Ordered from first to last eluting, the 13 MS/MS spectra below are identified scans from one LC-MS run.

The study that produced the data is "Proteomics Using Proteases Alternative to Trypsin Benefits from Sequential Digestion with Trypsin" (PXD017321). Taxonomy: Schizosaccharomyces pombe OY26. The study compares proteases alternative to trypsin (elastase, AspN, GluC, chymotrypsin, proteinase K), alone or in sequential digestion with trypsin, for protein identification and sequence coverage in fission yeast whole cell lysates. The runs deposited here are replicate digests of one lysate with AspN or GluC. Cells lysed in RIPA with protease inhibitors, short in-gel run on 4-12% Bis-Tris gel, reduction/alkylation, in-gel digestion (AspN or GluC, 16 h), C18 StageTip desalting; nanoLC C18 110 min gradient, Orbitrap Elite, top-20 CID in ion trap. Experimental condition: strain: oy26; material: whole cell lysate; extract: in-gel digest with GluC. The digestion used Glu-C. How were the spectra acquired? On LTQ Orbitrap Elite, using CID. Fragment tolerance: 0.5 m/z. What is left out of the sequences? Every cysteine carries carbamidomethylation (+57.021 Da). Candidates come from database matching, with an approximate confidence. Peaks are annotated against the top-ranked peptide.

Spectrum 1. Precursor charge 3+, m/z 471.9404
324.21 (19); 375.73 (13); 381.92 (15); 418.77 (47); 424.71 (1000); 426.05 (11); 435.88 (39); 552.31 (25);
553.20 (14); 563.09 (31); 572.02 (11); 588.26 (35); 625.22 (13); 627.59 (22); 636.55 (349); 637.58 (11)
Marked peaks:
m/z 552.31: y9(2+)
m/z 588.26: y10(2+) +A
m/z 636.55: y11(2+) +P
m/z 627.59: y11-H2O(2+)
m/z 424.71: y7(2+) or y11(3+)
Possible peptides:
  AAPAKKAEKKKDE	90%
Formula: C61H108N18O20; Calculated mass: 1412.7987 Da; Precursor mass error: +0.5 ppm; Backbone bonds with an ion: 3 of 12; Source protein: Elongation factor 1-gamma (tef3, P40921); Protein's organism: Schizosaccharomyces pombe

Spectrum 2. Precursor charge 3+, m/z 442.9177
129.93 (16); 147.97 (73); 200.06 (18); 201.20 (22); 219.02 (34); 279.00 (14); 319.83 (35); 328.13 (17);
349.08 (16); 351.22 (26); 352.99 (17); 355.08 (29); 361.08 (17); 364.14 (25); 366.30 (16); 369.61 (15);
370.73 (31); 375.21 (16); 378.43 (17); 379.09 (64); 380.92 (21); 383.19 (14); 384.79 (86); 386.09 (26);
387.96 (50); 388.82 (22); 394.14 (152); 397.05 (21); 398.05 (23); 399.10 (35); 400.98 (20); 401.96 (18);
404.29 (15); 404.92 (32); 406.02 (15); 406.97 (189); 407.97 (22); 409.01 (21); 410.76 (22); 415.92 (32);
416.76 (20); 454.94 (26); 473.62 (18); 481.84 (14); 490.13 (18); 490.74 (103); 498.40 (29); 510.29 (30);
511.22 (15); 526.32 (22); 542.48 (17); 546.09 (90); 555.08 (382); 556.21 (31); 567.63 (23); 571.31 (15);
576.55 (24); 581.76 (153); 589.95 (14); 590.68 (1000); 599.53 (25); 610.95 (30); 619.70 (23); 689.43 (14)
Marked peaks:
m/z 147.97: y1 +E
m/z 219.02: y2 +A
m/z 510.29: b5
m/z 319.83: b6(2+) +K
m/z 454.94: b9(2+) +AKA
m/z 490.74: b10(2+) +A
m/z 555.08: b11(2+) +E
m/z 590.68: b12(2+) +A
m/z 394.14: b12(3+)
m/z 364.14: b4-H2O
m/z 546.09: b11-H2O(2+)
m/z 581.76: b12-NH3(2+) or b12-H2O(2+)
Possible peptides:
  (-17.03)-QAAKKKAKAAEAE	99%
Formula: C57H99N17O19; Calculated mass: 1325.7303 Da; Precursor mass error: +0.7 ppm; Backbone bonds with an ion: 6 of 12; Source protein: Probable asparagine--tRNA ligase, cytoplasmic (nrs1, O94567); Protein's organism: Schizosaccharomyces pombe

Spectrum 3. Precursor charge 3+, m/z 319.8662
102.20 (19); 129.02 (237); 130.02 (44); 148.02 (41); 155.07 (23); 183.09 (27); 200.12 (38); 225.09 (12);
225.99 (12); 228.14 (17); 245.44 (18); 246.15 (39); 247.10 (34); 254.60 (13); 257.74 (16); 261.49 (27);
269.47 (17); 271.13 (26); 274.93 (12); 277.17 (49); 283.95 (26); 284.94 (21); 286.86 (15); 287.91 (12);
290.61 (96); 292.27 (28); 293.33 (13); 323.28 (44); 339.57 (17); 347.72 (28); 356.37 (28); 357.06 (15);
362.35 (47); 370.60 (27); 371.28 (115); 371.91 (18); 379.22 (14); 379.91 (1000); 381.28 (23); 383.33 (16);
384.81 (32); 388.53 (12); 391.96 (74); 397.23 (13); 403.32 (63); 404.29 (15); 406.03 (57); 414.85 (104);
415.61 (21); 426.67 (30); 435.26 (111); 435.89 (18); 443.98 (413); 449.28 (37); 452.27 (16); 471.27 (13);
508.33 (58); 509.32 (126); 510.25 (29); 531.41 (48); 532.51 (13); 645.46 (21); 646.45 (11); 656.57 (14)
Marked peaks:
m/z 148.02: y1 +E
m/z 403.32: y3 +RV
m/z 531.41: y4 +K
m/z 645.46: y5 +N
m/z 323.28: y5(2+)
m/z 379.91: y6(2+) +L
m/z 443.98: y7(2+) +K
m/z 200.12: b2 +AK
m/z 356.37: b6(2+)
m/z 183.09: b2-NH3
m/z 435.26: y7-NH3(2+) or y7-H2O(2+)
m/z 404.29: y3 M+1
m/z 532.51: y4 M+1
m/z 646.45: y5 M+1
Possible peptides:
  AKLNKRVE	99%
Formula: C41H76N14O12; Calculated mass: 956.5767 Da; Precursor mass error: +0.1 ppm; Backbone bonds with an ion: 7 of 7; Source protein: Ribosome-associated molecular chaperone sks2 (sks2, Q10284); Protein's organism: Schizosaccharomyces pombe

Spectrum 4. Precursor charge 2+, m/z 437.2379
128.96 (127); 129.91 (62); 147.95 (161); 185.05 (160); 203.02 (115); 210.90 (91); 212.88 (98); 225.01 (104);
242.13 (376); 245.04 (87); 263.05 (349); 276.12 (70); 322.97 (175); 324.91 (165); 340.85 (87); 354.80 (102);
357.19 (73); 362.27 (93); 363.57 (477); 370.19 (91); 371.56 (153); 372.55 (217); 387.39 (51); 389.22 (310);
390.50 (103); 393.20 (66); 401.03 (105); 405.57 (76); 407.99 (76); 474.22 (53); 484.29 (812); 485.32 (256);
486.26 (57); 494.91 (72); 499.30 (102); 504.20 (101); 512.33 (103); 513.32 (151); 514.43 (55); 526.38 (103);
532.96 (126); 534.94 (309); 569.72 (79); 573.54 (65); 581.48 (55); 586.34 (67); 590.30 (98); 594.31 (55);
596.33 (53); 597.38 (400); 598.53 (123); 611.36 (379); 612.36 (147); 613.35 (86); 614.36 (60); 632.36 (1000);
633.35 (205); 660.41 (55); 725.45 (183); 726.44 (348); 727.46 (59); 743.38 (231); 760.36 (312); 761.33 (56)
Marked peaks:
m/z 147.95: y1 +E
m/z 263.05: y2 +D
m/z 362.27: y3 +V
m/z 504.20: y5 +AA
m/z 632.36: y6 +K
m/z 760.36: y7 +Q
m/z 242.13: b2 +IQ
m/z 370.19: b3 +K
m/z 512.33: b5 +AA
m/z 611.36: b6 +V
m/z 726.44: b7 +D
m/z 245.04: y2-H2O
m/z 743.38: y7-NH3
m/z 225.01: b2-NH3
m/z 594.31: b6-NH3
m/z 612.36: b6 M+1
m/z 633.35: y6 M+1
m/z 727.46: b7 M+1
m/z 761.33: y7 M+1
Possible peptides:
  IQKAAVDE	99%
Formula: C37H64N10O14; Calculated mass: 872.4603 Da; Precursor mass error: +1.0 ppm; Backbone bonds with an ion: 6 of 7; Source protein: Endocytosis protein end4 (end4, Q9P6L5); Protein's organism: Schizosaccharomyces pombe

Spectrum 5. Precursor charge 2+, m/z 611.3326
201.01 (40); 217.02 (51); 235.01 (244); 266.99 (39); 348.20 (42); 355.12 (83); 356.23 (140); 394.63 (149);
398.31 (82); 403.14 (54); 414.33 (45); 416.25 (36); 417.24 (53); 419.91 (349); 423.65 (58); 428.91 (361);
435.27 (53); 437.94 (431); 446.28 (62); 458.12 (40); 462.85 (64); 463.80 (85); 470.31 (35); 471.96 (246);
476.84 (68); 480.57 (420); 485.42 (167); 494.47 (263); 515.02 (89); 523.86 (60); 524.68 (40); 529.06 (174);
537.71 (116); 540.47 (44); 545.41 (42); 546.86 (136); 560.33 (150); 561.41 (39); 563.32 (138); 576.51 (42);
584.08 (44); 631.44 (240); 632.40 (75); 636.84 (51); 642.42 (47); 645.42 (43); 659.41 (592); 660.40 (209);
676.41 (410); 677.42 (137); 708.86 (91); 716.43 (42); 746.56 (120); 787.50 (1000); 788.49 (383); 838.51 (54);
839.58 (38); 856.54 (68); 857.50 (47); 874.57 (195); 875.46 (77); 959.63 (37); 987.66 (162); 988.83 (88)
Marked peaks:
m/z 235.01: y2 +SE
m/z 348.20: y3 +I
m/z 435.27: y4 +S
m/z 563.32: y5 +K
m/z 540.47: y9(2+)
m/z 446.28: b4
m/z 560.33: b5 +N
m/z 659.41: b6 +V
m/z 787.50: b7 +K
m/z 874.57: b8 +S
m/z 437.94: b8(2+)
m/z 987.66: b9 +I
m/z 494.47: b9(2+)
m/z 217.02: y2-H2O
m/z 417.24: y4-H2O
m/z 545.41: y5-H2O
m/z 645.42: y6-NH3
m/z 642.42: b6-NH3
m/z 856.54: b8-H2O
m/z 631.44: a6
m/z 959.63: a9
m/z 561.41: b5 M+1
m/z 660.40: b6 M+1
m/z 788.49: b7 M+1
m/z 875.46: b8 M+1
m/z 988.83: b9 M+1
Possible peptides:
  AAFRNVKSISE	99%
Formula: C53H88N16O17; Calculated mass: 1220.6513 Da; Precursor mass error: -0.6 ppm; Backbone bonds with an ion: 7 of 10

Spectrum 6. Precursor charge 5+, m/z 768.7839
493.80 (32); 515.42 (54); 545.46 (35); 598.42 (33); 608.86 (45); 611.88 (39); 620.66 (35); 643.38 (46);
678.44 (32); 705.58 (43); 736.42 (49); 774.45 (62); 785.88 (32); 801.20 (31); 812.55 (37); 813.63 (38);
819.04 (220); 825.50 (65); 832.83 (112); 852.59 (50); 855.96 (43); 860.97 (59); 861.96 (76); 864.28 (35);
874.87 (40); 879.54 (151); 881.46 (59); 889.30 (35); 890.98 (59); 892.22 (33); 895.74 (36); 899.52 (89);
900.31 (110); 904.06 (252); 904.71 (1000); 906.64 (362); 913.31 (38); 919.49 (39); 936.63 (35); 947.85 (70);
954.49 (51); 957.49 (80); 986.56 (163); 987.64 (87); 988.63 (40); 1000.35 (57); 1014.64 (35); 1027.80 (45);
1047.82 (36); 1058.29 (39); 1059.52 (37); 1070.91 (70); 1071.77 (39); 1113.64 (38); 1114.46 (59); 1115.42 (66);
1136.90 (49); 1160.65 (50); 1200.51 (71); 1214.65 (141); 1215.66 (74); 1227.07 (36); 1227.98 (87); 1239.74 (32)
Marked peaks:
m/z 774.45: y7
m/z 986.56: y9 +PD
m/z 1214.65: y11 +PM
m/z 643.38: y6-H2O
m/z 825.50: b9-H2O
m/z 987.64: y9 M+1
m/z 1215.66: y11 M+1
Possible peptides:
  VKTADADAAKDLSTPQDSSKPIEEKPMPDLGAEQKE	90%
Formula: C162H267N43O62S; Calculated mass: 3838.8782 Da; Precursor mass error: +1.3 ppm; Backbone bonds with an ion: 3 of 35; Source protein: Probable dihydrolipoyllysine-residue succinyltransferase component of 2-oxoglutarate dehydrogenase complex, mitochondrial (kgd2, O94681); Protein's organism: Schizosaccharomyces pombe

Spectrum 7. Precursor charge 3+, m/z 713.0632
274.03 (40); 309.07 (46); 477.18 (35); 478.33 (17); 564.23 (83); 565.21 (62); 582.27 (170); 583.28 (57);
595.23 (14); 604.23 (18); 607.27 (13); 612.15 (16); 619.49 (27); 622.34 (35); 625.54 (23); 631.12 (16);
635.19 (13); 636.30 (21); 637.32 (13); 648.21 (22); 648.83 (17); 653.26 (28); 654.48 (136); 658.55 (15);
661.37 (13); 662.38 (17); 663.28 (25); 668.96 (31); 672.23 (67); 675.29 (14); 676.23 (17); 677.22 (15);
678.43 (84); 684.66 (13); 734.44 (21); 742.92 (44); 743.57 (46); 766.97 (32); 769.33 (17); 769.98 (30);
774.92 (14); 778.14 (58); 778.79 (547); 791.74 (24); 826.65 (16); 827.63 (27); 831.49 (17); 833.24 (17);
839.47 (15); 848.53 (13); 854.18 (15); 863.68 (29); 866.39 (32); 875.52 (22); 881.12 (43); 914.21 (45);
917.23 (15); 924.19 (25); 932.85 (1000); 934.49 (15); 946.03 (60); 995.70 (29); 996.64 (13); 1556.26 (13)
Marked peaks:
m/z 274.03: y3 +PAS
m/z 582.27: y6 +PPN
m/z 653.26: y7 +A
m/z 866.39: y10 +AAA
m/z 995.70: y21(2+)
m/z 742.92: b15(2+)
m/z 778.79: b16(2+) +A
m/z 875.52: b18(2+) +PP
m/z 932.85: b19(2+) +N
m/z 654.48: b20(3+) +P
m/z 678.43: b21(3+) +A
m/z 564.23: y6-H2O
m/z 583.28: y6 M+1
Possible peptides:
  FSKVKGAIIQAQAAAAPPNPAS	90%
Formula: C96H157N27O28; Calculated mass: 2136.1691 Da; Precursor mass error: -0.6 ppm; Backbone bonds with an ion: 8 of 21; Source protein: Probable prefoldin subunit 6 (SPAC3A11.13, O14450); Protein's organism: Schizosaccharomyces pombe

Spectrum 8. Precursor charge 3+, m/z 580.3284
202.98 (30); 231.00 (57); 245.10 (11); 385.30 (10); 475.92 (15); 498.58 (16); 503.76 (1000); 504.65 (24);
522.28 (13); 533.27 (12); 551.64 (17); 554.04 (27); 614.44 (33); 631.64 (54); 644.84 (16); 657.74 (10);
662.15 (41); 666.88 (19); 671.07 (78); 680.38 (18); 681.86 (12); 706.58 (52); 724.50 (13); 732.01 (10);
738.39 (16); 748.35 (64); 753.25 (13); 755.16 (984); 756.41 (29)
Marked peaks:
m/z 614.44: y12(2+)
m/z 671.07: y13(2+) +L
m/z 706.58: y14(2+) +A
m/z 755.16: y15(2+) +P
m/z 503.76: y15(3+)
m/z 231.00: b2 +TE
m/z 202.98: a2
Possible peptides:
  TEPALIAARVTKGPVSE	90%
Formula: C76H131N21O25; Calculated mass: 1737.9625 Da; Precursor mass error: +0.5 ppm; Backbone bonds with an ion: 4 of 16; Source protein: Probable coatomer subunit zeta (ret3, O74891); Protein's organism: Schizosaccharomyces pombe

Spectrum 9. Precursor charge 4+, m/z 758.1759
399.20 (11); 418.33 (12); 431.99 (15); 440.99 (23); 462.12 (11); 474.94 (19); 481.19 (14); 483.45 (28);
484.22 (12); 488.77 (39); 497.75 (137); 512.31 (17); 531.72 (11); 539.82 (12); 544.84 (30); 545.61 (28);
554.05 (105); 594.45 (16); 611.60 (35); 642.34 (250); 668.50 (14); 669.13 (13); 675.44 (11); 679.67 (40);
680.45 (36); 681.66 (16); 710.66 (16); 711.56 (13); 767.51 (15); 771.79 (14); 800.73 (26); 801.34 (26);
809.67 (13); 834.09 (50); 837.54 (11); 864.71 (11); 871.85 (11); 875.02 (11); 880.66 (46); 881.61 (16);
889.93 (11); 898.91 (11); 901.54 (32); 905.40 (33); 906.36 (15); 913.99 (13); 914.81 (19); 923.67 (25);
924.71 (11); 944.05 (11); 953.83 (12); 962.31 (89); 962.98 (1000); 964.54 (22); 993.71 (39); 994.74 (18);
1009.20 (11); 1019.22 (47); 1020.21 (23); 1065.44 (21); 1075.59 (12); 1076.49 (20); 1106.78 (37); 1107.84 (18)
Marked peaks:
m/z 901.54: y8
m/z 962.98: y18(2+)
m/z 642.34: y18(3+)
m/z 1019.22: y19(2+) +L
m/z 880.66: b8
m/z 440.99: b8(2+)
m/z 993.71: b9 +L
m/z 497.75: b9(2+)
m/z 1106.78: b10 +L
m/z 554.05: b10(2+)
m/z 1065.44: b20(2+)
m/z 881.61: b8 M+1
m/z 994.74: b9 M+1
m/z 1107.84: b10 M+1
Possible peptides:
  LARQQGLLLLPGGNNNTRVLPSLNVKDE	90%
Formula: C131H225N41O41; Calculated mass: 3028.6782 Da; Precursor mass error: -1.2 ppm; Backbone bonds with an ion: 4 of 27; Source protein: Probable acetylornithine aminotransferase, mitochondrial (arg1, O74548); Protein's organism: Schizosaccharomyces pombe

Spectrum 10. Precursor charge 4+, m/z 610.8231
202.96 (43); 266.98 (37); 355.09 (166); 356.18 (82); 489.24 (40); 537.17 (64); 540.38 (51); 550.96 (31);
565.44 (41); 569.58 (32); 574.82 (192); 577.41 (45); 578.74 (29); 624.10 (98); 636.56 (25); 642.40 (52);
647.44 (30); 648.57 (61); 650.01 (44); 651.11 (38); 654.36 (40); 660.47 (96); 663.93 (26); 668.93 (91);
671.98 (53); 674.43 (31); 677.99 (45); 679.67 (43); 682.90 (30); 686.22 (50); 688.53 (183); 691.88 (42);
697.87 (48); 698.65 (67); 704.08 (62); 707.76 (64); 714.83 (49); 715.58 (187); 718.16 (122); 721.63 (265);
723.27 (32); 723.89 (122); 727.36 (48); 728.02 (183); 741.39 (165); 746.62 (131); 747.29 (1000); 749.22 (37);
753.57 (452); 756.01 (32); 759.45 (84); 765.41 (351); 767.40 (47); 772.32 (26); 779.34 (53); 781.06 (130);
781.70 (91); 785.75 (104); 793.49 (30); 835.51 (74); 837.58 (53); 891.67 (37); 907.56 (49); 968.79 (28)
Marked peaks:
m/z 540.38: y5
m/z 835.51: y8 +PVV
m/z 574.82: y11(2+) +ALK
m/z 624.10: y12(2+) +V
m/z 723.89: y14(2+) +AQ
m/z 781.06: y15(2+) +D
m/z 837.58: y16(2+) +L
m/z 718.16: y20(3+)
m/z 202.96: b2 +SD
m/z 767.40: b7
m/z 647.44: b12(2+)
m/z 765.41: b22(3+)
Possible peptides:
  SDSSKFDLDAQVALKPVVHAALE	99%
Formula: C108H174N28O36; Calculated mass: 2439.2646 Da; Precursor mass error: -0.5 ppm; Backbone bonds with an ion: 10 of 22; Source protein: Phosphoglucomutase (SPBC32F12.10, O74374); Protein's organism: Schizosaccharomyces pombe

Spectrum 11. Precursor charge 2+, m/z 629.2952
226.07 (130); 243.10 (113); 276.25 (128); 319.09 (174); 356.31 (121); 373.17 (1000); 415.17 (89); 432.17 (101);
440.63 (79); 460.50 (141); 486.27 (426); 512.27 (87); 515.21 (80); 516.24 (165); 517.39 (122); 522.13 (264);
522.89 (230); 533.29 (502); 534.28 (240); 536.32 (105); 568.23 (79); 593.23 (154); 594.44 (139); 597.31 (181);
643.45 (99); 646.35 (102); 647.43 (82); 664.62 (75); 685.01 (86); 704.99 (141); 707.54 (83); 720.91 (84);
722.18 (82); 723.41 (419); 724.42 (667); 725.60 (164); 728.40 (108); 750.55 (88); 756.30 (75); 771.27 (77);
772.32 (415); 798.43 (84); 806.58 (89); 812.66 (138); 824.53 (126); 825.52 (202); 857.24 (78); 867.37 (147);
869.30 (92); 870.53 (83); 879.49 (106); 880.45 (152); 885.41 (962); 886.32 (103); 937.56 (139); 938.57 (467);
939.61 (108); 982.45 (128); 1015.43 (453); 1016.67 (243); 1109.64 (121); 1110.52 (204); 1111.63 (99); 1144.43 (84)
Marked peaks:
m/z 276.25: y2 +KE
m/z 536.32: y4 +FL
m/z 798.43: y6 +FD
m/z 1015.43: y8 +GC
m/z 1144.43: y9 +E
m/z 243.10: b2 +IE
m/z 722.18: b6
m/z 869.30: b7 +F
m/z 982.45: b8 +L
m/z 1110.52: b9 +K
m/z 432.17: a4
m/z 1111.63: b9 M+1
Possible peptides:
  IEGCFDFLKE	90%
Formula: C57H84N12O18S; Calculated mass: 1256.5747 Da; Precursor mass error: +0.9 ppm; Backbone bonds with an ion: 7 of 9; Source protein: Threonine--tRNA ligase, cytoplasmic (ths1, P87144); Protein's organism: Schizosaccharomyces pombe

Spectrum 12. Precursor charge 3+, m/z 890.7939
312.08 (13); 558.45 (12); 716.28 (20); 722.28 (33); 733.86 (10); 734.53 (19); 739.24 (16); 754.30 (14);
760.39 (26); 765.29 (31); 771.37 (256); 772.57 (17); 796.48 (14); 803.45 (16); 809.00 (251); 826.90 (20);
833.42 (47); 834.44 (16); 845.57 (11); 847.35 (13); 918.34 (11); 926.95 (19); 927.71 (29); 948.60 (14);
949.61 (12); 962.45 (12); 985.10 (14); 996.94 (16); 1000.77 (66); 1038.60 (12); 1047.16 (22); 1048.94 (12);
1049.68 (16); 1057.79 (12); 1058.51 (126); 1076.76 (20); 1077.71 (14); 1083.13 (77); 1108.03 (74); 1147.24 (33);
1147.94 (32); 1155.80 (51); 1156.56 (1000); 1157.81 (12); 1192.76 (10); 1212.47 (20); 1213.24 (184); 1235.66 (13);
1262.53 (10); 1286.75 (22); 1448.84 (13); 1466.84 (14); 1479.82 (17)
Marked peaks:
m/z 833.42: y9
m/z 1000.77: y19(2+)
m/z 1108.03: y21(2+) +VD
m/z 1156.56: y22(2+) +P
m/z 771.37: y22(3+)
m/z 1212.47: y23(2+) +L
m/z 809.00: y23(3+)
m/z 1147.24: y22-H2O(2+)
m/z 1058.51: y11-H2O or y20(2+)
m/z 834.44: y9 M+1
Possible peptides:
  VFLPVDFVTADKFDKDAKVGSATAE	99%
Formula: C122H188N28O39; Calculated mass: 2669.3588 Da; Precursor mass error: +0.4 ppm; Backbone bonds with an ion: 5 of 24; Source protein: Phosphoglycerate kinase (pgk1, O60101); Protein's organism: Schizosaccharomyces pombe

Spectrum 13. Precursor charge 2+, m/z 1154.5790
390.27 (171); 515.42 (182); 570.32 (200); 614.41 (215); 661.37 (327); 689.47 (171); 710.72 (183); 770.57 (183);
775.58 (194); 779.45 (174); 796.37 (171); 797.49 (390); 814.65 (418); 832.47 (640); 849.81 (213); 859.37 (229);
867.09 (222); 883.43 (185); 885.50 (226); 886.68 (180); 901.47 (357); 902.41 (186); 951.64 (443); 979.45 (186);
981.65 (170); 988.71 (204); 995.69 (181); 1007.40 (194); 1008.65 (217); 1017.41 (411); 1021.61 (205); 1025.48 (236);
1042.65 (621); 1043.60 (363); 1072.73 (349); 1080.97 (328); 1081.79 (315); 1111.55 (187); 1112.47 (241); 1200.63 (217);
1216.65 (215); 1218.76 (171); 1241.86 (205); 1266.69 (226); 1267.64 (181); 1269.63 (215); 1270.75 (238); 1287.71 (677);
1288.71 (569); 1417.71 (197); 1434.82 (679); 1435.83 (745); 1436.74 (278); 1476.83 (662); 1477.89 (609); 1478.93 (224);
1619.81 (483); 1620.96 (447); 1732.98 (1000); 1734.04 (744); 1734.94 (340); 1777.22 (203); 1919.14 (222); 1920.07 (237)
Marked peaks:
m/z 390.27: y3 +LEE
m/z 689.47: y6 +ISV
m/z 1021.61: y9 +FGQ
m/z 1266.69: y12 +SSA
m/z 1476.83: y14 +PL
m/z 661.37: b7
m/z 832.47: b9 +GN
m/z 1042.65: b11 +PL
m/z 1216.65: b13 +SS
m/z 1287.71: b14 +A
m/z 1434.82: b15 +F
m/z 1619.81: b17 +GQ
m/z 1732.98: b18 +I
m/z 867.09: b18(2+)
m/z 1919.14: b20 +SV
m/z 515.42: b5-H2O
m/z 1025.48: b11-NH3
m/z 1111.55: b12-H2O
m/z 1269.63: b14-H2O
m/z 1270.75: b14-NH3
m/z 1417.71: b15-NH3
m/z 1043.60: b11 M+1
m/z 1267.64: y12 M+1
m/z 1288.71: b14 M+1
m/z 1435.83: b15 M+1
m/z 1477.89: y14 M+1
m/z 1620.96: b17 M+1
m/z 1734.04: b18 M+1
m/z 1920.07: b20 M+1
Possible peptides:
  ATTKMGAGNPLSSAFGQISVLEE	90%
Formula: C99H162N26O35S; Calculated mass: 2307.1417 Da; Precursor mass error: +0.8 ppm; Backbone bonds with an ion: 9 of 22; Source protein: Meiotically up-regulated gene 64 protein (mug64, Q10253); Protein's organism: Schizosaccharomyces pombe